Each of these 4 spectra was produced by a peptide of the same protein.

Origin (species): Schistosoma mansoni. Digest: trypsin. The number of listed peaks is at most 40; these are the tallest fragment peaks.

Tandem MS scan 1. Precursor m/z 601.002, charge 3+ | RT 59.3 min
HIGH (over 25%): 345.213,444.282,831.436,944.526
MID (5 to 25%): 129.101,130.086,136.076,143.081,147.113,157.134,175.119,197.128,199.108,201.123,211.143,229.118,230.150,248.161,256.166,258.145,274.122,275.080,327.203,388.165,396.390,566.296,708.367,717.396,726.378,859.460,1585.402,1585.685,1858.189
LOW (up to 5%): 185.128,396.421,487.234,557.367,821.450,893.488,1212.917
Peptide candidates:
1. AALAGGTTTIINC[Carbamidomethyl]IVPTK [99%]
Marked peaks:
  345.213 y3
  831.436 y7
  444.282 y4
  944.526 y8
  147.113 y1
  388.165 int INC[Carbamidomethyl]
  256.166 b3
  129.101 y1-H2O
  275.080 int NC[Carbamidomethyl]
  327.203 b4
  726.378 b9-H2O
  143.081 b2
  248.161 y2
  717.396 y6
  130.086 y1-NH3
  199.108 int PT
  274.122 int C[Carbamidomethyl]I
  230.150 y2-H2O
  157.134 int AL-CO
  197.128 int VP
  557.367 y5
  487.234 int NC[Carbamidomethyl]IV
  821.450 y16-NH3^2
  185.128 int AL

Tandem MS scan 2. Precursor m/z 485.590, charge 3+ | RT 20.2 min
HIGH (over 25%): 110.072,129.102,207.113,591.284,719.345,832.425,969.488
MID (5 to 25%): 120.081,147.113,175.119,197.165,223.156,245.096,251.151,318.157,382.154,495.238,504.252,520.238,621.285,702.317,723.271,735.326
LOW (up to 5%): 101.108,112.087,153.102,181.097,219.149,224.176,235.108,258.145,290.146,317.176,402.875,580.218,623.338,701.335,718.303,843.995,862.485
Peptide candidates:
1. KLPM[Oxidation]HLQSSQNR [99%]
Marked peaks:
  719.345 y6
  832.425 y7
  591.284 y5
  110.072 immonium H
  969.488 y8
  175.119 y1
  702.317 y6-NH3
  245.096 int PM[Oxidation]
  251.151 int HL
  495.238 int LPM[Oxidation]H
  382.154 int PM[Oxidation]H
  223.156 int HL-CO
  504.252 y4
  623.338 b5
  101.108 a1
  701.335 y6-H2O
  224.176 b2-H2O
  112.087 immonium R-NH3

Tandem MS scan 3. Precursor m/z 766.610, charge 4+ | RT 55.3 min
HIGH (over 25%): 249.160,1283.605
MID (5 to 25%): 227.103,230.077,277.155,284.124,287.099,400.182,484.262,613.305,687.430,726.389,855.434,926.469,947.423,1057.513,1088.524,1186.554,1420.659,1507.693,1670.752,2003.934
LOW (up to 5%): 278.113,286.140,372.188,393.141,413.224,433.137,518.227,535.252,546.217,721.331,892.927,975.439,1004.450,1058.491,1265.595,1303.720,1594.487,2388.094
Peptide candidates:
1. IYNDGITGPEGYLYSHPEMAEIEATHR [99%]
Marked peaks:
  1283.605 y11
  249.160 a2
  613.305 y5
  484.262 y4
  230.077 int ND
  2003.934 y17
  1420.659 y12
  1507.693 y13
  287.099 int NDG
  726.389 y6
  277.155 b2
  227.103 int PE
  926.469 y8
  855.434 y7
  284.124 int GPE
  1670.752 y14
  1057.513 y9
  1186.554 y10
  400.182 int NDGI
  413.224 y3
  2388.094 y21
  278.113 int YN
  546.217 b5-NH3
  393.141 int YND
  1265.595 y11-H2O
  286.140 int DGI

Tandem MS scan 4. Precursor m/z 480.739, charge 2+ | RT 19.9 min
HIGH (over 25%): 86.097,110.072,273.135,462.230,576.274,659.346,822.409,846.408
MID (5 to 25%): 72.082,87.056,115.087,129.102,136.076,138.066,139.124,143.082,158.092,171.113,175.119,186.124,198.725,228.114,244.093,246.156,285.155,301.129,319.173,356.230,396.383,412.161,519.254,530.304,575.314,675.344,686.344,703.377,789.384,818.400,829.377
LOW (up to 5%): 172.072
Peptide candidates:
1. AADQISEAR [99%]
Marked peaks:
  86.097 immonium L/I
  462.230 y4
  575.314 y5
  115.087 a2
  175.119 y1
  818.400 y7
  143.082 b2
  686.344 y6-NH3
  246.156 y2
  158.092 y1-NH3
  703.377 y6

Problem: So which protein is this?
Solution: dihydropyrimidinase (G4VES1).

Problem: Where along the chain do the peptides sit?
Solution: KLPMHLQSSQNR (12-23), AALAGGTTTIINCIVPTK (102-119), IYNDGITGPEGYLYSHPEMAEIEATHR (218-244), AADQISEAR (266-274).

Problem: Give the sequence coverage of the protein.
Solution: 66 of 587 residues covered (11%).